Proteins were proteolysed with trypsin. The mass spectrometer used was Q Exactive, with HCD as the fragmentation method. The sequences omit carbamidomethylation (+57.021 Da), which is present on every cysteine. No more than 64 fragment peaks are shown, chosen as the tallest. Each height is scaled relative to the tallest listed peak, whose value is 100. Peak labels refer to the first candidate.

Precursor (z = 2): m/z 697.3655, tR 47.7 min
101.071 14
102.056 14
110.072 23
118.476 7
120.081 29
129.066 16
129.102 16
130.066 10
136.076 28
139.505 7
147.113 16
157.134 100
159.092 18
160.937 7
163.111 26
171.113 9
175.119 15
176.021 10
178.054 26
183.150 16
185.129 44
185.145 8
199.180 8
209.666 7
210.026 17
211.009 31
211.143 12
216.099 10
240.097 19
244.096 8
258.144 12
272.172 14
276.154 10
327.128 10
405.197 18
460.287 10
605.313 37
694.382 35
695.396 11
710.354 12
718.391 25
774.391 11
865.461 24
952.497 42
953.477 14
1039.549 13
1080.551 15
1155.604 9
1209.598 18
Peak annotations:
147.113: y1 +K
276.154: y2 +E
405.197: y3 +E
605.313: y5 +SI
718.391: y6 +I
865.461: y7 +F
952.497: y8 +S
1080.551: y9 +Q
1209.598: y10 +E
185.129: b2 +AI
129.102: y1-18
258.144: y2-18
157.134: a2
216.099: internal QS
101.071: immonium Q
102.056: immonium E
120.081: immonium F
Potential peptides:
1. AIEQSFISIEEK (prob. 0.99)
Molecular formula: C62H100N14O22 | Error: +2.0 ppm | Matched intensity: 49% | Measured neutral mass: 1392.716 Da